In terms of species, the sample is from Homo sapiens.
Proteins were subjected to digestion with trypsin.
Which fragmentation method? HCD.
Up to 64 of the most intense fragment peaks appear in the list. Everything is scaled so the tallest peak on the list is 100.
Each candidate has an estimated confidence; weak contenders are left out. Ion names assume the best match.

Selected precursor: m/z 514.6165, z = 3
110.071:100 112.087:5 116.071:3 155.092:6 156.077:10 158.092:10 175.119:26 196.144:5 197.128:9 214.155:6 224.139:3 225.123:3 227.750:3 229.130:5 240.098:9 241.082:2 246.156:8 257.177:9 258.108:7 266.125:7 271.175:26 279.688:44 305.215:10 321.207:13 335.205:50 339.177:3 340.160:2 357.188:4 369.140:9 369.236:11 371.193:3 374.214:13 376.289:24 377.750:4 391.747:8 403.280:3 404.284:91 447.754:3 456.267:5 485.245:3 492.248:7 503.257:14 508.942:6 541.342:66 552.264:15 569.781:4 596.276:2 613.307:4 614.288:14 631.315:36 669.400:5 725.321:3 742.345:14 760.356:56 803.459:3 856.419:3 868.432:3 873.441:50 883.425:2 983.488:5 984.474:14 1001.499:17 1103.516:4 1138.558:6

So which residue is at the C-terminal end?
R (arginine).

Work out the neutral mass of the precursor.
Computed: 1540.828 Da. Method: (m/z − 1.00728) × 3.

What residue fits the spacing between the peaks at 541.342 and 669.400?
The gap comes to 128.058. The residue that fits is glutamine (Q), residue mass 128.059.

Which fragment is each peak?
175.119 y1 | 246.156 y2 | 374.214 y3 | 503.257 y4 | 631.315 y5 | 760.356 y6 | 873.441 y7 | 1001.499 y8 | 1138.558 y9 | 569.781 y9 2+ | 404.284 b1 | 541.342 b2 | 271.175 b2 2+ | 669.400 b3 | 335.205 b3 2+ | 391.747 b4 2+ | 456.267 b5 2+ | 158.092 y1-NH3 | 229.130 y2-NH3 | 357.188 y3-NH3 | 485.245 y4-H2O | 613.307 y5-H2O | 614.288 y5-NH3 | 742.345 y6-H2O | 856.419 y7-NH3 | 983.488 y8-H2O | 984.474 y8-NH3 | 492.248 y8-H2O 2+ | 447.754 b5-NH3 2+ | 376.289 a1 | 508.942 parent-NH3 3+ | 240.098 internal EQ-H2O | 258.108 internal EQ | 266.125 internal HQ | 371.193 internal QLE | 110.071 Imm-H | 112.087 Imm-R-NH3 | 305.215 tag ion

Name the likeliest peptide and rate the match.
[+304.2071]-VHQLEQEQAR - near certain

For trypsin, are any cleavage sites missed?
None present.

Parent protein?
BSD domain-containing protein 1 (BSDC1, Q9NW68), residues 194 to 203.

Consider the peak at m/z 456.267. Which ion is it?
You are looking at b5 2+ at m/z 456.267, which corresponds to the first 5 residues (VHQLE), charge 2+.

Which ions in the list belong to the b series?
b1, b2, b3, b4 and b5.